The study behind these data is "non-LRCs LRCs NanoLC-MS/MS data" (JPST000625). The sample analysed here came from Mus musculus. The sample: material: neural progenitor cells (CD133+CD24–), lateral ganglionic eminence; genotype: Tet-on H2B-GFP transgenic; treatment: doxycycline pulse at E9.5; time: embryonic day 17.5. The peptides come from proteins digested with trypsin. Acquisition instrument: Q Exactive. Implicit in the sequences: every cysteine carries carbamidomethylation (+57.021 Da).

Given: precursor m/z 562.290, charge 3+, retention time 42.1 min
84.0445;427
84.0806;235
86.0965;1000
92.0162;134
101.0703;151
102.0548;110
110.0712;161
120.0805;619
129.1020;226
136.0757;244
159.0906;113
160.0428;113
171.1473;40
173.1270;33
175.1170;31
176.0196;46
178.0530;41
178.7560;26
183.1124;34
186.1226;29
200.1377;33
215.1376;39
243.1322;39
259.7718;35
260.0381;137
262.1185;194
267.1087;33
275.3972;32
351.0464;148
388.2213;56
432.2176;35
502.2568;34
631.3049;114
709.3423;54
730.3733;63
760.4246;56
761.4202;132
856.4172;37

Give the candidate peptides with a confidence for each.
EHIIDTFVVENPSGK, 0.99

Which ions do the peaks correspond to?
| m/z | ion |
|---|---|
| 86.0965 | Imm-L/I |
| 120.0805 | Imm-F |
| 84.0445 | Imm-E-H2O |
| 84.0806 | Imm-K-NH3 |
| 129.1020 | y1-H2O+ |
| 110.0712 | Imm-H |
| 631.3049 | y6+ |
| 102.0548 | a1+ |
| 730.3733 | y7+ |
| 388.2213 | y4+ |
| 709.3423 | b6+ |
| 856.4172 | b7+ |
| 502.2568 | y5+ |
| 267.1087 | b2+ |
| 186.1226 | y2-H2O+ |

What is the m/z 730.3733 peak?
Assignment for m/z 730.3733: y7+, i.e. the last 7 residues (VENPSGK), charge 1+.

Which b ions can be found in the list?
b2, b6 and b7.

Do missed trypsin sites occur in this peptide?
No missed cleavages.